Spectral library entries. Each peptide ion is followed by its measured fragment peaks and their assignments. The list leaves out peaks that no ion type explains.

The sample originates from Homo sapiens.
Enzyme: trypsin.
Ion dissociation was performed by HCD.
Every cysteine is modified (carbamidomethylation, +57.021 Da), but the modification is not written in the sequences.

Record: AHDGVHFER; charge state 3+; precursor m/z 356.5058
110.072	999	imm H
120.081	119	imm F
175.120	396	y1
181.109	161	a2
209.104	334	b2
249.124	47	FE-CO internal
253.094	119	HD internal
277.118	53	FE internal
285.136	51	HF internal
294.649	566	y4^2
304.162	176	y2
310.115	70	HDG internal
332.827	386	y8^3
372.693	105	y6^2
409.184	203	HDGV internal
430.208	133	y7^2
451.231	795	y3
480.222	87	b5
498.736	42	y8^2
588.290	326	y4
744.381	61	y6
Confidence: confident

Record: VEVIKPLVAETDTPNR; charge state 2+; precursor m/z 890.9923
175.118	61	y1
201.123	59	a2
229.118	365	b2
242.186	108	IK internal
310.212	18	PLV internal
328.186	487	b3
386.215	41	y3
413.272	64	a4
441.268	118	b4
487.262	189	y4
670.863	89	y12^2
703.333	41	y6
903.409	92	y8
1002.486	38	y9
1115.565	57	y10
1212.617	999	y11
1340.707	141	y12
1453.787	36	y13
Confidence: confident